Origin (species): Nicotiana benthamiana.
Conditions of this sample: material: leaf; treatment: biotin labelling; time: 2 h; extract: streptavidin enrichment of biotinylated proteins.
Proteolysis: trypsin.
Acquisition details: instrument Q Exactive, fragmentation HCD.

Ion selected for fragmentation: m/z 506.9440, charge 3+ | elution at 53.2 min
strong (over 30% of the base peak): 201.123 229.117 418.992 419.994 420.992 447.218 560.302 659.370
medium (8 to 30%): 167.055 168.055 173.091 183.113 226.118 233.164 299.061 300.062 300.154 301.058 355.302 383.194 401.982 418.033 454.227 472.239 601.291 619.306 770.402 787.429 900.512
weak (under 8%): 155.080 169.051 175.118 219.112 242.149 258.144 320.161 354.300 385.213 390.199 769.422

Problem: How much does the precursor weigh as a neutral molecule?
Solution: First m/z − 1.00728, then × 3: 1517.810 Da.

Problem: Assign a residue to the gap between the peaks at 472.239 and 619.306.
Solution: Gap of 147.067 observed, consistent with residue mass 147.068 for phenylalanine (F).

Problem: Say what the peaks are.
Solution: 201.12 a2, 560.30 y5, 447.22 y4, 659.37 y6, 229.12 b2, 770.40 y7-NH3, 787.43 y7, 454.23 b5-H2O, 619.31 b6, 900.51 y8, 383.19 b4-H2O, 173.09 AT internal, 601.29 b6-H2O, 472.24 b5, 300.15 b3, 155.08 AT-H2O internal, 219.11 AF internal, 390.20 y3, 385.21 y7-H2O++, 242.15 IQ internal, 320.16 TAF internal, 258.14 y2-H2O, 769.42 y7-H2O

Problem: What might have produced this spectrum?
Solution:
1) DLATAFIQVLGNEK | high

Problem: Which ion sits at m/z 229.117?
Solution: m/z 229.117 is due to b2, that is, the first 2 residues (DL), charge 1+.

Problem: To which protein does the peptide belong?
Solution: Chloroplast stem-loop binding protein of 41 kDa b, chloroplastic (LOC104229826, A0A1U7X1U7, Nicotiana sylvestris), residues 252 to 265; number of other genes with the same peptide: 1.

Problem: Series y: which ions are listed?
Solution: y3, y4, y5, y6, y7 and y8.